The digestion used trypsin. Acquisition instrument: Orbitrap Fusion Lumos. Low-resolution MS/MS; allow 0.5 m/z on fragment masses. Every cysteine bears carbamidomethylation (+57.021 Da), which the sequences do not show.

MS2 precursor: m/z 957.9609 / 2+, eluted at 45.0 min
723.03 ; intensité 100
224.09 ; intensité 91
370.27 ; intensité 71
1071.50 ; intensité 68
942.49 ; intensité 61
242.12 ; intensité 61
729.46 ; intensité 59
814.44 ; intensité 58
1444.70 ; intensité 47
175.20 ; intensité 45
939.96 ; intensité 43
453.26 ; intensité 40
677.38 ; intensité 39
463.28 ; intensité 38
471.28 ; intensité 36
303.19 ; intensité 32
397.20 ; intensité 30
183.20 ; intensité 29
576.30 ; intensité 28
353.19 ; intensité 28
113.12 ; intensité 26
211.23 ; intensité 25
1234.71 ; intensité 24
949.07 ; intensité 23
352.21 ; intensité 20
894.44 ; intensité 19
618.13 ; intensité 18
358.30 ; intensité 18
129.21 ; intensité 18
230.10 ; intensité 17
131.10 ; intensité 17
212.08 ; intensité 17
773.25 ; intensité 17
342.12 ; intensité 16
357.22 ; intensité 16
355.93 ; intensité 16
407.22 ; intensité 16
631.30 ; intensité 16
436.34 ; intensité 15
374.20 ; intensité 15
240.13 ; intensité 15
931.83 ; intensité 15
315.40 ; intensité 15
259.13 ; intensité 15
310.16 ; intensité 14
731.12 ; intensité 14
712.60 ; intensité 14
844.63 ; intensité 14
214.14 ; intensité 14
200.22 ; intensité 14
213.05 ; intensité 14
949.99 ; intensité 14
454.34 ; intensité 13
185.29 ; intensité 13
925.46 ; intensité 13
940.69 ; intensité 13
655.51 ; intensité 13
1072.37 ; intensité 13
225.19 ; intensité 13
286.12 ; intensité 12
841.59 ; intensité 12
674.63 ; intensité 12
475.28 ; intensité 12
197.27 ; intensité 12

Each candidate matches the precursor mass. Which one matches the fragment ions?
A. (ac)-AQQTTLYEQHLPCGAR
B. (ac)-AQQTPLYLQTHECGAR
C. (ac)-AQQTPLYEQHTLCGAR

The answer is C.

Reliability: 99%
Ions assigned: y1 (175.20), a2 (214.14), b2-H2O (224.09), b2 (242.12), y3-NH3 (286.12), y3 (303.19), a3 (342.12), b3-H2O (352.21), b3-NH3 (353.19), b3 (370.27), b4-H2O (453.26), b4-H2O+i (454.34), y4 (463.28), b4 (471.28), y5 (576.30), y11^2 (674.63), y6 (677.38), y12^2 (723.03), y7 (814.44), y8-NH3 (925.46), y8 (942.49), parent-H2O^2 (949.07), y9 (1071.50), y9+i (1072.37), y10 (1234.71), y12 (1444.70)